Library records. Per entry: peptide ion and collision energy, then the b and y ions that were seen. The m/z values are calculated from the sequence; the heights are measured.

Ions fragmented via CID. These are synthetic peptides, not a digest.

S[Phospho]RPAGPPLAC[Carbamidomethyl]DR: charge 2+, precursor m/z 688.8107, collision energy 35
1053.51 1000 y10
605.31 630 y11++
324.11 390 b2
1202.50 230 b11
521.21 110 y4
828.40 110 y7
885.42 80 y8
549.22 70 b5
856.41 60 b8
956.46 50 y9
421.16 30 b3
450.18 30 y3
492.20 30 b4
527.26 30 y10++
428.71 20 b8++
634.30 20 y5
414.71 10 y7++
743.32 10 b7

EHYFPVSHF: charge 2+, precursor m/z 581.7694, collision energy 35
896.43 1000 y7
733.37 730 y6
586.30 720 y5
267.11 430 b2
430.17 430 b3
499.23 390 b8++
517.25 290 y8++
390.18 260 y3
303.15 160 y2
430.70 90 b7++
860.39 70 b7
489.25 50 y4
773.36 50 b6
448.72 30 y7++
997.45 30 b8
166.09 10 y1
337.65 10 b5++
674.29 10 b5

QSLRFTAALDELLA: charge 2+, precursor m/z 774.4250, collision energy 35
673.38 1000 y6
729.90 450 b13++
616.82 310 b11++
988.56 190 b9
744.41 80 y7
804.44 70 b7
875.47 70 b8
1345.71 70 b12
1232.63 60 b11
552.30 50 b10++
560.29 50 y5
733.40 50 b6
1103.58 50 b10
666.88 30 y12++
485.28 20 b4
610.34 20 y11++
632.35 20 b5
710.40 20 y13++
815.45 20 y8
445.27 10 y4
494.78 10 b9++

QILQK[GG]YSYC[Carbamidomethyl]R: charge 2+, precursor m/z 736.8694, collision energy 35
748.31 1000 y5
585.24 860 y4
616.30 810 y8++
990.45 550 y6
498.21 400 y3
559.76 320 y7++
1231.59 280 y8
335.15 240 y2
1118.50 240 y7
242.15 120 b2
355.23 110 b3
888.49 110 b6
725.43 70 b5
1138.59 70 b8
483.29 60 b4
672.84 60 y9++
975.53 60 b7
1298.62 50 b9
495.73 40 y6++
649.81 10 b9++

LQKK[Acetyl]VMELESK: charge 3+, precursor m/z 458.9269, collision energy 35
567.32 1000 y9++
605.31 400 y5
631.34 360 y10++
736.35 350 y6
234.14 300 y2
571.32 230 b9++
476.27 220 y4
320.21 140 b5++
368.68 140 y6++
242.15 120 b2
639.42 120 b5
385.73 110 b6++
363.19 80 y3
450.25 80 b7++
503.27 50 y8++
506.80 50 b8++
540.35 50 b4
370.24 40 b3
770.46 30 b6
270.68 20 b4++
614.83 20 b10++
835.42 20 y7
899.50 20 b7
1005.53 10 y8

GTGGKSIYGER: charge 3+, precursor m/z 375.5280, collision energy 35
483.75 1000 y9++
361.18 190 y3
262.63 180 y4++
524.25 180 y4
159.08 110 b2
601.33 70 b7
301.17 50 b7++
362.68 40 y6++
455.24 40 y8++
304.16 20 y2
319.17 20 y5++
201.11 10 b5++
401.21 10 b5
475.73 10 b10++
488.25 10 b6

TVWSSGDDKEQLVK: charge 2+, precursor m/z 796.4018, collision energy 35
696.34 1000 y12++
1205.60 200 y11
1031.54 160 y9
1118.57 160 y10
1391.68 110 y12
603.30 90 y11++
744.46 90 y6
859.49 90 y7
1445.69 70 b13
559.79 60 y10++
1346.62 60 b12
974.52 50 y8
1105.48 50 b10
1233.54 50 b11
487.32 40 y4
616.37 40 y5
745.88 40 y13++
387.20 30 b3
474.23 30 b4
617.27 30 b11++
673.81 30 b12++
246.18 20 y2
359.27 20 y3
733.32 20 b7
848.34 20 b8
516.27 10 y9++
618.29 10 b6
723.35 10 b13++
976.44 10 b9

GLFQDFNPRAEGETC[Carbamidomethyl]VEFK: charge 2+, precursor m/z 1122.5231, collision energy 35
842.39 1000 y14++
1422.67 634 y12
1275.61 524 b11
1950.87 524 b17
1461.68 512 b13
969.43 476 y8
1037.47 415 y17++
783.37 281 y6
1049.47 268 b18++
1821.82 219 b16
1075.53 207 b9
1562.72 183 b14
1683.78 183 y14
975.94 159 b17++
1098.48 159 y9
899.91 146 y15++
1536.71 146 y13
731.34 134 b13++
1169.51 134 y10
1332.63 110 b12
1798.81 110 y15
663.31 98 y11++
963.94 98 y16++
822.38 85 b7
861.88 85 b15++
561.27 73 b5
682.32 73 y5
911.41 73 b16++
919.43 73 b8
1146.57 73 b10
1722.75 61 b15
423.22 49 y3
522.29 49 y4
708.34 49 b6
781.87 49 b14++
912.41 49 y7
549.74 37 y9++
1325.62 37 y11
446.24 24 b4
538.27 24 b9++
711.84 24 y12++
768.86 24 y13++
1926.87 12 y16